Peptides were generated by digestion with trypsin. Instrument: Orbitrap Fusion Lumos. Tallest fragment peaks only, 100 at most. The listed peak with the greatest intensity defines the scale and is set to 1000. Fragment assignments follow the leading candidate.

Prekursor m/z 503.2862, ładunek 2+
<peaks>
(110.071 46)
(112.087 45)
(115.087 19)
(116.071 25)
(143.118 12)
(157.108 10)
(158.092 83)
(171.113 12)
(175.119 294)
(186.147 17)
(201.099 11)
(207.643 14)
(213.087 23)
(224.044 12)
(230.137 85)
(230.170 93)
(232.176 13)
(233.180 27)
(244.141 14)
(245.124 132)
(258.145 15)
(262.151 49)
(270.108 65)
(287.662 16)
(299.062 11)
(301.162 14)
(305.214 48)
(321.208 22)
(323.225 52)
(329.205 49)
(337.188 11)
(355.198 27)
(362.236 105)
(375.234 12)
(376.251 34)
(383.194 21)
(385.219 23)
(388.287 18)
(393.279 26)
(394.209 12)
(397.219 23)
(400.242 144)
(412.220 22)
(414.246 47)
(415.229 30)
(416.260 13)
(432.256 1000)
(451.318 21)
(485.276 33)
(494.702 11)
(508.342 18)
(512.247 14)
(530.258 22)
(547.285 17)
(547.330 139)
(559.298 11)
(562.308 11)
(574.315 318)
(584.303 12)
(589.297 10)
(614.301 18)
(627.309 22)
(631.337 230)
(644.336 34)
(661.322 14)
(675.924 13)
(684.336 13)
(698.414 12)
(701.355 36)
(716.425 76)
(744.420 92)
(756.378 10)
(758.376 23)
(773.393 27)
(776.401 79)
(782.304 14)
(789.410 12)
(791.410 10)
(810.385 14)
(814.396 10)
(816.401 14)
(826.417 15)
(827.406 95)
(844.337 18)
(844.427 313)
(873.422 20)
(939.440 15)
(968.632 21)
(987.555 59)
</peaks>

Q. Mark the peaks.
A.
ion	m/z
y1+	175.12
y2+	262.15
y3+	375.23
y4+	432.26
y5+	547.29
y6+	644.34
b1+	362.24
b3+	574.32
b4+	631.34
b5+	744.42
y1-H2O+	157.11
y1-NH3+	158.09
y2-H2O+	244.14
y2-NH3+	245.12
y4-H2O+	414.25
y4-NH3+	415.23
y5-NH3+	530.26
y6-NH3+	627.31
a5+	716.43
int GL-CO	143.12
int GL	171.11
int PD	213.09
int GLS	258.15
int PDG	270.11
int PDGL	383.19
imm. R-NH3	112.09
cleaved tag	305.21

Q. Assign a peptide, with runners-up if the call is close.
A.
1. [TMTpro]-GPDGLSR (confidence 0.99)

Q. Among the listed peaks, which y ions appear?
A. y1, y2, y3, y4, y5 and y6.